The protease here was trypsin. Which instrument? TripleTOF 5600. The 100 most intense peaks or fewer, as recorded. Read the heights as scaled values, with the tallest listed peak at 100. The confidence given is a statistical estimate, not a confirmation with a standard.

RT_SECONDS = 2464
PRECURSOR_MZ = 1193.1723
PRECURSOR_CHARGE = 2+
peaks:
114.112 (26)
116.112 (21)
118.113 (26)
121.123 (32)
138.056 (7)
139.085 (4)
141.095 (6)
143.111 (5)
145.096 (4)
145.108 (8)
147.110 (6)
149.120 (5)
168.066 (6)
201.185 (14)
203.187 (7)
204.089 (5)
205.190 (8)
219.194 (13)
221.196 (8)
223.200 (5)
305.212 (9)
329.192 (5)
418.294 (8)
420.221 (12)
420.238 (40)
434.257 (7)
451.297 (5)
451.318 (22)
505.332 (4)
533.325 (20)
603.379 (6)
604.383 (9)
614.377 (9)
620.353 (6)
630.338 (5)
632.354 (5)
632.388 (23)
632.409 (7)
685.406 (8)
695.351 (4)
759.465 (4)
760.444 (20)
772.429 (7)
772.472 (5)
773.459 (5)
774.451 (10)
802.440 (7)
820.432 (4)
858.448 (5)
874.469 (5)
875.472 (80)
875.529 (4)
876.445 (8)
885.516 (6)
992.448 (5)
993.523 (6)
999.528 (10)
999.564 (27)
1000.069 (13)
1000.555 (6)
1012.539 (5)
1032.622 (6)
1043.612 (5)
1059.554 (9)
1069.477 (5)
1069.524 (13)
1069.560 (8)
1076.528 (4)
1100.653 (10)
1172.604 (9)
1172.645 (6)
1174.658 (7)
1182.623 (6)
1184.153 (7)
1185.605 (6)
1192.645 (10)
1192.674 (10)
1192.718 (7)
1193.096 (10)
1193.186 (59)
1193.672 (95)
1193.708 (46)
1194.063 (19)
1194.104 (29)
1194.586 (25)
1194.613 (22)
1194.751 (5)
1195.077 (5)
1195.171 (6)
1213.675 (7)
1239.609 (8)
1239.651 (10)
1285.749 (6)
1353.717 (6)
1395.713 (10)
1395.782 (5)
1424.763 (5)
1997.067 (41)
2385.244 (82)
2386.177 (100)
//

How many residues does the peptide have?
Peptide length = 17 residues.

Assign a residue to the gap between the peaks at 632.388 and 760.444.
Here the gap is 128.056, a match for glutamine (Q) with its residue mass of 128.059.

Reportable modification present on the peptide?
Yes, report an iTRAQ 8-plex tag on the N-terminus and an iTRAQ 8-plex tag on K17.

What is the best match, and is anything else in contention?
[iTRAQ8plex]-DLVQDPSLLGGTISAYK[iTRAQ8plex]
Probability: 99%

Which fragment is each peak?
reporter: 114.112
reporter: 116.112
reporter: 118.113
reporter: 121.123
tag ion: 305.212
b1: 420.238
y1: 451.318
a2: 505.332
b2: 533.325
y2: 614.377
b3: 632.388
y3: 685.406
b4: 760.444
b5-NH3: 858.448
b5: 875.472
y5: 885.516
y7: 1043.612
b7: 1059.554
b8: 1172.645
precursor-H2O++: 1184.153
b9: 1285.749

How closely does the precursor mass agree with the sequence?
The deviation from the calculated m/z of 1193.1779 is -4.7 ppm.

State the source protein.
MoaB/Mog domain-containing protein (GPHN, A0ABI8A6I7), residues 41 to 57.